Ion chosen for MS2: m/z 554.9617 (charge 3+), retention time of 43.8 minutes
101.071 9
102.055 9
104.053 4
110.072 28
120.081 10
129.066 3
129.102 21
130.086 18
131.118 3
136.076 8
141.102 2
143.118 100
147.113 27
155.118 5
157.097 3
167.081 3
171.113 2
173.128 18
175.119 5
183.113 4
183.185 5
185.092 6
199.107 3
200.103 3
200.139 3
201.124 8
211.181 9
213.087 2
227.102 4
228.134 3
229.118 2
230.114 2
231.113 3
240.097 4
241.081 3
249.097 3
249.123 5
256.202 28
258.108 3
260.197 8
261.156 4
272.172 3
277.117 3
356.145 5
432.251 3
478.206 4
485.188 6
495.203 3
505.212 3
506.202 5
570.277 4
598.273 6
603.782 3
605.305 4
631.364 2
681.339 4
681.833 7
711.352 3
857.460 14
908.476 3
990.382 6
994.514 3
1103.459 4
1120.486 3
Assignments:
mz,ion
147.113,y1
260.197,y2
631.364,y5
857.460,y7
994.514,y8
171.113,b1
129.102,y1-18
130.086,y1-17
681.339,y11-18(2+)
681.833,y11-17(2+)
143.118,a1
256.202,a2
199.107,int. PE-28
227.102,int. PE
230.114,int. QE-28
240.097,int. QE-18
258.108,int. QE
356.145,int. PEE
485.188,int. PEEE
598.273,int. PEEEL
711.352,int. PEEELI
101.071,imm(Q)
102.055,imm(E)
110.072,imm(H)
Best match: [+57.0215]-LIQEQHPEEELIK
P(correct): 0.90
Modifications: carbamidomethylation on the N-terminus; Molecular formula: C73H119N19O25; Calculated monoisotopic mass: 1661.8625 Da; Matched intensity: 64%; From protein: Spectrin alpha chain, non-erythrocytic 1 (Sptan1, P16546); Residues: 215-227; Taxon: Mus musculus; Residues whose order the peaks leave open: I2-Q5, P7-E8, E9-L11

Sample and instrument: Organism of origin: Mus musculus. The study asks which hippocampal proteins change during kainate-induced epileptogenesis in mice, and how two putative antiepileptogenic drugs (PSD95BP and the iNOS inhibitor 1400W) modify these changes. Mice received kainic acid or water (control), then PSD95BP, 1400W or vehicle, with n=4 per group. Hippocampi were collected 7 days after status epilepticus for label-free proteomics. Conditions of this sample: strain: C57BL/6J; material: hippocampus; time: 7 days after status epilepticus induction. Peptides were produced with trypsin as the protease. The mass spectrometer used for acquisition was Q Exactive.